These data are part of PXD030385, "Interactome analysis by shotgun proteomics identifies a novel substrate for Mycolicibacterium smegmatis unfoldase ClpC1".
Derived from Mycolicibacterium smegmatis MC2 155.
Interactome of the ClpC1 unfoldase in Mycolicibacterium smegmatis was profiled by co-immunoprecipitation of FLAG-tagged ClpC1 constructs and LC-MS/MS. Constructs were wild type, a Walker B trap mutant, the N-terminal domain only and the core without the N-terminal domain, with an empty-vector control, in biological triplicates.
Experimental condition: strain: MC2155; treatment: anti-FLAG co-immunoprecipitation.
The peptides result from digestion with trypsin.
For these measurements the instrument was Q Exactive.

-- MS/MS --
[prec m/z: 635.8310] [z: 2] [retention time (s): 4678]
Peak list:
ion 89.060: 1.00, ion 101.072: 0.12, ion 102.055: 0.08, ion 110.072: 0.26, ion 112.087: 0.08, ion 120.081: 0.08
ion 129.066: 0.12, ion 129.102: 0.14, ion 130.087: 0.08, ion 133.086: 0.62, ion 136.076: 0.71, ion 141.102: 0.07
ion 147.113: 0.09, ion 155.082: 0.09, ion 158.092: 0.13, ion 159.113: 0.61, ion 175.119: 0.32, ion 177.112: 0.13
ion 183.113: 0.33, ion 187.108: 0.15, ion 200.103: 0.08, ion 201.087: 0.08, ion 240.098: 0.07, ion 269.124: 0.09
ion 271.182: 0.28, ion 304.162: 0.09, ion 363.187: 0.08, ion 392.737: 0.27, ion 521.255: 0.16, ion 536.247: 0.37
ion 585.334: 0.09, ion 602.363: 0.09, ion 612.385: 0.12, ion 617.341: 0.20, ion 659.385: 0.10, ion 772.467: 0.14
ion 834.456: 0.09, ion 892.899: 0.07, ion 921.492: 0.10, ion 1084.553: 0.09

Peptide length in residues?
Peptide length = 12 residues.

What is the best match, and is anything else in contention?
SVYSSLISASEK (99%)

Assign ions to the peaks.
102.055 [imm. E], 129.102 [y1-H2O], 130.087 [y1-NH3], 136.076 [imm. Y], 147.113 [y1], 159.113 [a2], 187.108 [b2], 363.187 [y3], 521.255 [y5], 834.456 [y8], 921.492 [y9], 1084.553 [y10]

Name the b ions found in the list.
b2.

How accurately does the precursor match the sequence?
That is an error of +1.7 ppm, since the calculated m/z is 635.8299.

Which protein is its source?
Pre-mycofactocin synthase (mftD, A0QSB9), residues 26 to 37; number of other genes with the same peptide: 1.

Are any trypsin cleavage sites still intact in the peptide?
No site was missed.